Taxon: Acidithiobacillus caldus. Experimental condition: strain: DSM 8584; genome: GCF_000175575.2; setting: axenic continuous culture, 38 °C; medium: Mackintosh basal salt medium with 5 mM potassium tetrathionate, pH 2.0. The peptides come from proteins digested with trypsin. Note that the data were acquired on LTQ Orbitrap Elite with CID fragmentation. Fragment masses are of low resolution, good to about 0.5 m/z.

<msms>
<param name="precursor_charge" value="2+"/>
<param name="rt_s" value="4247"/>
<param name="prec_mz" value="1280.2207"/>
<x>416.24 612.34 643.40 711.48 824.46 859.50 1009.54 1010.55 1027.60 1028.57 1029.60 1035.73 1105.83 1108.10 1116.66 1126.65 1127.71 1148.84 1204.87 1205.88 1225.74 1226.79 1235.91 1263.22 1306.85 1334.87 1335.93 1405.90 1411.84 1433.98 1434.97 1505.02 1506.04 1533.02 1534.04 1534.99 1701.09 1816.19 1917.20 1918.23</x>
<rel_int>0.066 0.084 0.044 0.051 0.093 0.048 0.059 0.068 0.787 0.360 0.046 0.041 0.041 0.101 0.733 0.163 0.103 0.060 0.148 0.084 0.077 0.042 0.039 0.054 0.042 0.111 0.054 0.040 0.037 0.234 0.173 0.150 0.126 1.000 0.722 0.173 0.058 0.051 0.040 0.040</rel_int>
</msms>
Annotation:
416.24	y4
643.40	y6
711.48	b7
859.50	y8
1009.54	y10-H2O
1010.55	y10-NH3
1027.60	y10
1028.57	y10 isotope
1035.73	b10
1126.65	y11
1127.71	y11 isotope
1148.84	b11
1225.74	y12
1226.79	y12 isotope
1334.87	b13
1335.93	b13 isotope
1405.90	a14
1411.84	y14
1433.98	b14
1434.97	b14 isotope
1505.02	a15
1533.02	b15
1534.04	b15 isotope
1701.09	b17
1917.20	b19
1918.23	b19 isotope
Peptide call: AAADLRLPLNLSVVVPASENLPDGK - 90%
Modified residues: none | Molecular formula: C113H191N31O36 | Error: +7.8 ppm | Share of listed intensity explained: 72% | Cleavages seen: 9 of 24 | Protein's organism: Acidithiobacillus caldus | Neutral mass: 2558.427 Da